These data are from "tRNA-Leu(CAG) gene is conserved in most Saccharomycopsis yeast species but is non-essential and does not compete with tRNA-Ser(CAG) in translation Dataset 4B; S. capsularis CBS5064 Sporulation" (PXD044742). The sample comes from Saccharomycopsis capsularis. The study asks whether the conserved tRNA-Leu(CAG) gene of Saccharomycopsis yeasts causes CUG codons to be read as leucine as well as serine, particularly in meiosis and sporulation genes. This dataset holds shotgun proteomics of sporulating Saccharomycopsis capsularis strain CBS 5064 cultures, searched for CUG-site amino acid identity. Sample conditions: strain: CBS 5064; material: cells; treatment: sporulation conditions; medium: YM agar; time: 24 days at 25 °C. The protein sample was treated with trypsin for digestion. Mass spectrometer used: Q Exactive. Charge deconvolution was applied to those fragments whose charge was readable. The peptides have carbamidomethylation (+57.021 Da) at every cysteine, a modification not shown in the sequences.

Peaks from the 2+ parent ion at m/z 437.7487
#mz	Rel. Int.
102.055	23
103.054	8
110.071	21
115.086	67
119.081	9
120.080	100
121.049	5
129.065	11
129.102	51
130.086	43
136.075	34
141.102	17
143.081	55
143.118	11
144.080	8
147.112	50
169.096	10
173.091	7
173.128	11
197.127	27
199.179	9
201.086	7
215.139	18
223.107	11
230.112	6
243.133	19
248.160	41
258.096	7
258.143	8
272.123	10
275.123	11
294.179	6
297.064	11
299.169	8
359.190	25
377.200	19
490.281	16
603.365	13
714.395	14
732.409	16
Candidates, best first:
- AAELIETK, 99%
Precursor error: +2.4 ppm
Share of listed intensity explained: 59%
Bonds covered: 6 of 7
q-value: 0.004
Measured neutral mass: 873.483 Da
Stretches of unproven order: none
Interpreted peaks:
| m/z | ion |
|---|---|
| 102.055 | imm. E |
| 115.086 | a2 |
| 129.102 | y1-H2O |
| 130.086 | y1-NH3 |
| 143.081 | b2 |
| 147.112 | y1 |
| 173.091 | internal AE-CO |
| 201.086 | internal AE |
| 215.139 | internal EL-CO |
| 243.133 | internal EL |
| 248.160 | y2 |
| 272.123 | b3 |
| 359.190 | y3-H2O |
| 377.200 | y3 |
| 490.281 | y4 |
| 603.365 | y5 |
| 714.395 | y6-H2O |
| 732.409 | y6 |